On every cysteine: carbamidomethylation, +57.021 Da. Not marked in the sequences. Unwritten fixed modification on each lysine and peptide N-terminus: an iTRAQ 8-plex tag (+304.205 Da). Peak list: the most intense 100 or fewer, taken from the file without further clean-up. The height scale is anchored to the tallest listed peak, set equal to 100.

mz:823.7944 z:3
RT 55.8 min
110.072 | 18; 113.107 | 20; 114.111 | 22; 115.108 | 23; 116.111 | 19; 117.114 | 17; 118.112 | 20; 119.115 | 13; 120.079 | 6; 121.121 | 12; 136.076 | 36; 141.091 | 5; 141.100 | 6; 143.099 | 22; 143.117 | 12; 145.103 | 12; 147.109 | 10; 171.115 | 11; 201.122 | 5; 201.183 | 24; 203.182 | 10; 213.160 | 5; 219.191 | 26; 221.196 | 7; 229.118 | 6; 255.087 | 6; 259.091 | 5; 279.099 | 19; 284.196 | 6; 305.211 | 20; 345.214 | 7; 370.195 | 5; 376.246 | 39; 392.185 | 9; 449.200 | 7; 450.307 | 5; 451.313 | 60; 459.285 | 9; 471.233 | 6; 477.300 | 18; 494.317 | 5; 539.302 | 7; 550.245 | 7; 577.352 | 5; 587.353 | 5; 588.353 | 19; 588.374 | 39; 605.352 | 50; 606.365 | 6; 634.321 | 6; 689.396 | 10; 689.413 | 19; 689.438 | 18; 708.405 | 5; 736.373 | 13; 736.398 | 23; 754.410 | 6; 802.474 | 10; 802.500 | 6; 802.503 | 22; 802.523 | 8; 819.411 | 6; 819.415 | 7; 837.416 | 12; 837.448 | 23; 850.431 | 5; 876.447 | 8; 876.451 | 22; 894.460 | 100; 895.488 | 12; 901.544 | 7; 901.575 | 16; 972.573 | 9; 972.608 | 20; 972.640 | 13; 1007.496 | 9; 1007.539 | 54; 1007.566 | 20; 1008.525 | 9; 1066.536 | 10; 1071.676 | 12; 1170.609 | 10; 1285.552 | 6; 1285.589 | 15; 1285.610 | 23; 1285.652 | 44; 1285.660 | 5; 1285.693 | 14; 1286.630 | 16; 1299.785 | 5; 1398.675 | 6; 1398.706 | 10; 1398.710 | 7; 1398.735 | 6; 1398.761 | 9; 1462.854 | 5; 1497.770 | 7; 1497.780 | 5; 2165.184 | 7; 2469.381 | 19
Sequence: ATQMTGIYDLVAVLTHK (secure)
Modifications: only the fixed ones
Elemental formula: C97[13C]14H185N27[15N]2O31S
Precursor mass error: -12.5 ppm
Share of listed intensity explained: 61%
Bond coverage: 16 of 16
Matched peaks: 110.072: immonium H | 113.107: tag reporter | 114.111: tag reporter | 115.108: tag reporter | 116.111: tag reporter | 117.114: tag reporter | 118.112: tag reporter | 119.115: tag reporter | 121.121: tag reporter | 136.076: immonium Y | 201.122: DL-28 internal | 213.160: LV internal | 229.118: DL internal | 284.196: LVA internal | 305.211: intact tag | 345.214: y3^2 | 376.246: b1 | 449.200: GIYD internal | 451.313: y1 | 459.285: b2-18 | 477.300: b2 | 577.352: a3 | 587.353: b3-18 | 588.374: y2 | 605.352: b3 | 689.413: y3 | 736.398: b4 | 802.503: y4 | 819.415: b5-18 | 837.448: b5 | 876.451: b6-18 | 894.460: b6 | 901.575: y5 | 972.608: y6 | 1007.539: b7 | 1071.676: y7 | 1170.609: b8 | 1285.652: b9 | 1299.785: y9 | 1398.735: b10 | 1462.854: y10 | 1497.780: b11 | 2469.381: parent

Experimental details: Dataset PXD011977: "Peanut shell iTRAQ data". Species of origin: Arachis hypogaea. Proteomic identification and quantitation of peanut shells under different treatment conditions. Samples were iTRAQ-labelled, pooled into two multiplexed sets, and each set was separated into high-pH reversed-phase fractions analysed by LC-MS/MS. The sample: run type: fraction series; material: shell; extract: high-pH reversed-phase peptide fraction; itraq channels: mixed treatment conditions. The digesting enzyme was trypsin. Spectra were acquired on TripleTOF 5600.